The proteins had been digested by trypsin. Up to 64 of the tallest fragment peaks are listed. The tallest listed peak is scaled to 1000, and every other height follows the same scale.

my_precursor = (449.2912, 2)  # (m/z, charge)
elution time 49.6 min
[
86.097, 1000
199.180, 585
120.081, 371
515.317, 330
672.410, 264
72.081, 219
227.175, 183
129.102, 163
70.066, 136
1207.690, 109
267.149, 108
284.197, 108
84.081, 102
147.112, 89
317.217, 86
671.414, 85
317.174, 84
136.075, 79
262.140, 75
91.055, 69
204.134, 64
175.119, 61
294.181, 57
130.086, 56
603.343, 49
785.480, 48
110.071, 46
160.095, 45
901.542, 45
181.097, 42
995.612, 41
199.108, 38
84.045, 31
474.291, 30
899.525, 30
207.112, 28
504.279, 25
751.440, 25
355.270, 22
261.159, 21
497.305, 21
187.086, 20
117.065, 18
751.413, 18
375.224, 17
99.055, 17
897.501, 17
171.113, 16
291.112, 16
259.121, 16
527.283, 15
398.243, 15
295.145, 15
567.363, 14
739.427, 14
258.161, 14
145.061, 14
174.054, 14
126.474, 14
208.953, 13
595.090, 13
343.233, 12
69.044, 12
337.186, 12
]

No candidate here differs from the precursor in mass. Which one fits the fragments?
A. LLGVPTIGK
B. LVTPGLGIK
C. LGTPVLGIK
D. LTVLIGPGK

A
Matched fragment ions of the b and y series: 7 for A, 2 for B, 3 for C and 2 for D.

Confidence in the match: almost certain
Assignments: L/I immonium at 86.097, a2 at 199.180, y5 at 515.317, V immonium at 72.081, b2 at 227.175, y1-H2O at 129.102, P immonium at 70.066, b3 at 284.197, K-NH3 immonium at 84.081, y1 at 147.112, y3 at 317.217, y2 at 204.134, y1-NH3 at 130.086, internal-PT-H2O at 181.097, internal-PT at 199.108, y5-H2O at 497.305, internal-LG at 171.113, y5++ at 258.161